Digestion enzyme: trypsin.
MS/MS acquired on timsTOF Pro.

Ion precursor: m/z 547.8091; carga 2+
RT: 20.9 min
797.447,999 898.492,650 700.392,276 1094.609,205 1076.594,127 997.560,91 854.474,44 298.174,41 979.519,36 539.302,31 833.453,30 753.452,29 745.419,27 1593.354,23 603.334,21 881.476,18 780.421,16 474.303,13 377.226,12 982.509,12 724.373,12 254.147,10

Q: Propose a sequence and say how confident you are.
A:
1) PVTPPESVLR, 99%

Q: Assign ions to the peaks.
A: y4 at 474.303, y6 at 700.392, y7 at 797.447, y8 at 898.492, y9 at 997.560, b3 at 298.174, y7-NH3 at 780.421, prec-NH3++ at 539.302, prec at 1094.609

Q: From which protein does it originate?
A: CBS-domain-containing protein (PDIGIT_LOCUS11609, A0A9W4XUU2), residues 590 to 599.

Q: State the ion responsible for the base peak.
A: For m/z 797.447, the assignment is y7: the last 7 residues (PPESVLR), charge 1+.

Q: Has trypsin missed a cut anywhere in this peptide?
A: None.